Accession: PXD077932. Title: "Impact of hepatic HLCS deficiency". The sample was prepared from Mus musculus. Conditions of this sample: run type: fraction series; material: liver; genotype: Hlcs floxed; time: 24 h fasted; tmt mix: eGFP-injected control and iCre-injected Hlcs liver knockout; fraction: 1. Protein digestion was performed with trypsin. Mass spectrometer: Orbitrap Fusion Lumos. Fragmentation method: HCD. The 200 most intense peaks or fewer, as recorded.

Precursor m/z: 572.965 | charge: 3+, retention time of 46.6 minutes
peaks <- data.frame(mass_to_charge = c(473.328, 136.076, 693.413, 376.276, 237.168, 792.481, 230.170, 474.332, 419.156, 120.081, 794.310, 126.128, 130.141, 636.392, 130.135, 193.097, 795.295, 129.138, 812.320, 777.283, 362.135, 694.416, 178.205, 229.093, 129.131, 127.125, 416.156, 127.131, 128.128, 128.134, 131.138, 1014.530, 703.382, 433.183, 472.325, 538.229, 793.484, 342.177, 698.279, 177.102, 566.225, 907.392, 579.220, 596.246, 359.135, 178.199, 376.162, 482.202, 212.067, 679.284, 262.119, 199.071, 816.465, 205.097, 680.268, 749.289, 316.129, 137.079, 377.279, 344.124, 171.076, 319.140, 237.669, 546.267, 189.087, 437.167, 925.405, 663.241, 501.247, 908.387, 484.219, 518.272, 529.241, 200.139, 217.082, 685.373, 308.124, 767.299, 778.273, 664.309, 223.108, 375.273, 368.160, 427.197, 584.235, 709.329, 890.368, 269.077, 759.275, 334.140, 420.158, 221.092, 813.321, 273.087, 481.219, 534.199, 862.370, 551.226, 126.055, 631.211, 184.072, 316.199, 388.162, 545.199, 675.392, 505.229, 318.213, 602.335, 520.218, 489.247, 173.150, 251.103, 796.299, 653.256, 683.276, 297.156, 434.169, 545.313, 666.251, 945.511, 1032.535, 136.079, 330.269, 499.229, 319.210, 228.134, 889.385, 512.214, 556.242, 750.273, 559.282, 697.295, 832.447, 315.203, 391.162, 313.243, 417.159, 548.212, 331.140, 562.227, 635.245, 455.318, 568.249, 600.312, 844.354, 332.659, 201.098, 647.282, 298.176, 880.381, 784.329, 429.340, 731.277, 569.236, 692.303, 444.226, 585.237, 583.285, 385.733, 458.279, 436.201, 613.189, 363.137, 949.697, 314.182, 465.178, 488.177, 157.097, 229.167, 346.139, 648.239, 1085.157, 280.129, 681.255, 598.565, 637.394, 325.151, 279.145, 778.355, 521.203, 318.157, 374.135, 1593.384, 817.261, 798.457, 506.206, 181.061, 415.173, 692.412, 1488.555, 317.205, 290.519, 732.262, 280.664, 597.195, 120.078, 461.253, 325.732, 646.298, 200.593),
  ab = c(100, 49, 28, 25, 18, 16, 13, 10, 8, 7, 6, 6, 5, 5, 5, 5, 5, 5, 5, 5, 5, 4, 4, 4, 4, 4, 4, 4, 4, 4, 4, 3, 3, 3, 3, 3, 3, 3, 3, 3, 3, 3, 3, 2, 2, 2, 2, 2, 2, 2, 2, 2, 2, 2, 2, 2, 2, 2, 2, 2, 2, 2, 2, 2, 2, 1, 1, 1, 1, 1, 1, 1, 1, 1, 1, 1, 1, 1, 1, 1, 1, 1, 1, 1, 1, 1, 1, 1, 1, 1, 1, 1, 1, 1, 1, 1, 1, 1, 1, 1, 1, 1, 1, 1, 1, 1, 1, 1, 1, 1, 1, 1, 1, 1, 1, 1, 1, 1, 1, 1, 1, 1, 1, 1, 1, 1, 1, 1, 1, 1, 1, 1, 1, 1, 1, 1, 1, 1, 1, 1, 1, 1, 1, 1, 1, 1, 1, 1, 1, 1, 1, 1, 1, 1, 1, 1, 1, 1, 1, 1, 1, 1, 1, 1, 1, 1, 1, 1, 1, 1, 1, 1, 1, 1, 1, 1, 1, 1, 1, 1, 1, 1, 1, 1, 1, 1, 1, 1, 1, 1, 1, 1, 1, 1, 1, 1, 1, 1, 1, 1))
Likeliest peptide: ESYGFNNIVGYPK[+229.1629]
How sure: 0.99
Next best: none
Modified residues: a TMT 6/10/11-plex tag on K13
Elemental formula: C77[13C]4H118N17[15N]O23
Calculated monoisotopic mass: 1715.8722 Da
Share of listed intensity explained: 77%
Bond coverage: 10 of 12
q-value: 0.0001
Protein: Dimethylglycine dehydrogenase, mitochondrial (Dmgdh, Q9DBT9)
Protein positions: 440-452
Residues the ladder does not order: E1-S2, Y3-G4
Assignments: F immonium 120.081, reporter ion 126.128, reporter ion 127.125, reporter ion 127.131, reporter ion 128.128, reporter ion 128.134, reporter ion 129.131, reporter ion 129.138, reporter ion 130.135, reporter ion 130.141, reporter ion 131.138, Y immonium 136.076, Y immonium isotope 137.079, int VG 157.097, int GF-CO 177.102, a2 189.087, int YG-CO 193.097, b2-H2O 199.071, int NI-CO 200.139, int NN-CO 201.098, int GF 205.097, b2 217.082, int YG 221.092, int SY-CO 223.108, int NI 228.134, int NN 229.093, tag ion 230.170, y2++ 237.168, y2++ isotope 237.669, int SY 251.103, int FN 262.119, int SYG 308.124, int GFN 319.140, int NNI 342.177, b3-H2O 362.135, b3-H2O isotope 363.137, int YGF 368.160, int FNN 376.162, y1 376.276, y1 isotope 377.279, b4-H2O 419.156, b4-H2O isotope 420.158, int GFNN 433.183, b4 437.167, y2-H2O 455.318, y2 473.328, y2 isotope 474.332, int YGFN 482.202, int FNNI 489.247, a5 556.242, b5-H2O 566.225, b5 584.235, b5 isotope 585.237, y3 636.392, y3 isotope 637.394, b6-H2O 680.268, b6-NH3 681.255, y4 693.413, y4 isotope 694.416, b6 698.279, a7 784.329, y5 792.481, y5 isotope 793.484, b7-H2O 794.310, b7-NH3 795.295, b7-NH3 isotope 796.299, b7 812.320, b7 isotope 813.321, b8-H2O 907.392, b8-H2O isotope 908.387, b8 925.405